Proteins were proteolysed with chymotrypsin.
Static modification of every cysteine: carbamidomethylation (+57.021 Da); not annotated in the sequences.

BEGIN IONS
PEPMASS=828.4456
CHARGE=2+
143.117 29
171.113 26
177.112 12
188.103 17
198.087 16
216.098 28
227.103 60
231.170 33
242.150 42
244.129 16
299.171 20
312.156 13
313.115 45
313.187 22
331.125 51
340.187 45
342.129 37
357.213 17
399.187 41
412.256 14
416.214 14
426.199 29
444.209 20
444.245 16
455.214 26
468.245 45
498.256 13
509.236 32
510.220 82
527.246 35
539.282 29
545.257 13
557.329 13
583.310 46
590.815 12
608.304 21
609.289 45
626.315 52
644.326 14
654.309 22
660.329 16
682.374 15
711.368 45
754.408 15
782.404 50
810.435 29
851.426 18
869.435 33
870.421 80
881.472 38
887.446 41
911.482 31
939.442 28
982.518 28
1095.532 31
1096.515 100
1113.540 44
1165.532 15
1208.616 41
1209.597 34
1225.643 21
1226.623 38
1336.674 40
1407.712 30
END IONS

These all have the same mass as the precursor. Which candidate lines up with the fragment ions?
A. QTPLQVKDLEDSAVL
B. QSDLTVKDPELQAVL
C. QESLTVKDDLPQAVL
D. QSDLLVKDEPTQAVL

(B)

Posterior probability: 0.99
Fragment ions: 231.170 (y2 +VL), 216.098 (b2 +QS), 331.125 (b3 +D), 444.209 (b4 +L), 545.257 (b5 +T), 644.326 (b6 +V), 887.446 (b8 +KD), 1113.540 (b10 +PE), 1226.623 (b11 +L), 412.256 (y4-H2O), 198.087 (b2-H2O), 313.115 (b3-H2O), 426.199 (b4-H2O), 527.246 (b5-H2O), 626.315 (b6-H2O), 754.408 (b7-H2O), 869.435 (b8-H2O), 870.421 (b8-NH3), 1095.532 (b10-H2O), 1096.515 (b10-NH3), 1208.616 (b11-H2O), 1209.597 (b11-NH3), 1336.674 (b12-H2O), 1407.712 (b13-H2O), 188.103 (a2), 416.214 (a4), 143.117 (int(AV-CO)), 171.113 (int(AV)), 227.103 (int(PE)), 242.150 (int(LQ)), 244.129 (int(KD)), 299.171 (int(QAV)), 313.187 (int(LQA)), 340.187 (int(PEL)), 342.129 (int(DPE)), 444.245 (int(TVKD)), 455.214 (int(DPEL)), 468.245 (int(PELQ)), 539.282 (int(PELQA))